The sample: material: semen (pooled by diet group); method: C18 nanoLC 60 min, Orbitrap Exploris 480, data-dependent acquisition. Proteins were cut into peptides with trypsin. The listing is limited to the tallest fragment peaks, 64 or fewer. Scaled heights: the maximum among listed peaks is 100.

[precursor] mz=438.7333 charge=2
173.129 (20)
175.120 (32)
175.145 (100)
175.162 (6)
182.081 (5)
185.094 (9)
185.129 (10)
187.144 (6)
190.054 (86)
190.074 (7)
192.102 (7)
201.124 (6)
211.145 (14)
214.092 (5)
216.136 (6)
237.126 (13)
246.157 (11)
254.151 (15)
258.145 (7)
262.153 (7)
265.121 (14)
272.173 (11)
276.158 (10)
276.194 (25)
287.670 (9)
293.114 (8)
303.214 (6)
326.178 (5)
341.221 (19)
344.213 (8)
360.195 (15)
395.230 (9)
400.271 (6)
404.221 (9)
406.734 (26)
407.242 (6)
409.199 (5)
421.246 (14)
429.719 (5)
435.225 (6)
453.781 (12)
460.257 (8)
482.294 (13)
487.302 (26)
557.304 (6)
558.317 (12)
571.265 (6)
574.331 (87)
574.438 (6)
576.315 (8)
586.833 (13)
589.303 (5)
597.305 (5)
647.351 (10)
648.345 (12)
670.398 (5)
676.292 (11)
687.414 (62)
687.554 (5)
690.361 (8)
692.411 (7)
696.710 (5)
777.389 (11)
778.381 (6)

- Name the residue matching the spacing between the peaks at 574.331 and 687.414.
  With a residue mass of 113.084, leucine or isoleucine (L/I) matches the gap of 113.083.

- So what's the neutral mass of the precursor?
  Take the m/z, subtract 1.00728, multiply what remains by 2, and you get 875.452 Da.

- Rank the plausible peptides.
  [Acetyl]-M[Oxidation]ISSKPR
Conf.: high

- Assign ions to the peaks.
  175.120: y1
272.173: y2
400.271: y3
487.302: y4
574.331: y5
287.670: y5^2
687.414: y6
344.213: y6^2
190.054: b1
557.304: y5-NH3
670.398: y6-NH3
406.734: p-CH4SO^2

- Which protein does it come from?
  Calcium-binding tyrosine phosphorylation-regulated protein (CABYR, A0A8U0NMW7, Mustela putorius), residues 1 to 7 (shared; other genes: 1).